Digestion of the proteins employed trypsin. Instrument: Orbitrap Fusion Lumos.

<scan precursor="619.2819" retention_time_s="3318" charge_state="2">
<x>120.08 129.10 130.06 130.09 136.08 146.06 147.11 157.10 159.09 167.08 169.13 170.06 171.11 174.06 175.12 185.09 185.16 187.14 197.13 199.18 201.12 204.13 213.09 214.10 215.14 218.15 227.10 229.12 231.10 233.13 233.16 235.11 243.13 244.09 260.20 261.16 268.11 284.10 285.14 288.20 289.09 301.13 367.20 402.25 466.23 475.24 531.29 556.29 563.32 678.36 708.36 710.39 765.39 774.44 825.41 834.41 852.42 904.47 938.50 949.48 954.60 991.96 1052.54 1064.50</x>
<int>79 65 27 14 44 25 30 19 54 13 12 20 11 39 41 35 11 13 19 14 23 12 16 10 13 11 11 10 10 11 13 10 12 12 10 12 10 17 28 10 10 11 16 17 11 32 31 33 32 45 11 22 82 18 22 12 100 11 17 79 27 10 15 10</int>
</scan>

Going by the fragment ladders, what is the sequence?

Neutral mass 1236.549 Da (precursor m/z 619.2819, 2+).

y series from the C-terminal end, starting value H2O + H+ (19.018):
y1 175.12: +156.10 = R
y2 288.20: +113.08 = L/I
y3 402.25: +114.05 = N
y4 531.29: +129.04 = E
y5 678.36: +147.07 = F
y6 765.39: +87.03 = S
y7 852.42: +87.03 = S
y8 949.48: +97.06 = P
y9 1064.50: +115.02 = D
MH+ - last y ion: 173.06 = M with the terminal +42.01

b ladder from the N-terminus, baseline proton = 1.007:
b1 174.06: +173.05 = M with the terminal +42.01
b2 289.09: +115.03 = D

Match: (+42.01)-MDPSSFENIR, calculated mass 1236.544 Da. Note that the steps do not separate L from I.

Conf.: high, 99%
Explained peaks: imm. F (120.08), a1 (146.06), int(PS-CO) (157.10), int(PS-H2O) (167.08), b1 (174.06), y1 (175.12), int(PS) (185.09), int(DP) (213.09), int(SF) (235.11), int(EN) (244.09), y2 (288.20), b2 (289.09), y3 (402.25), y8-H2O++ (466.23), y8++ (475.24), y4 (531.29), y5 (678.36), y6 (765.39), y7-H2O (834.41), y7 (852.42), y8 (949.48), y9 (1064.50)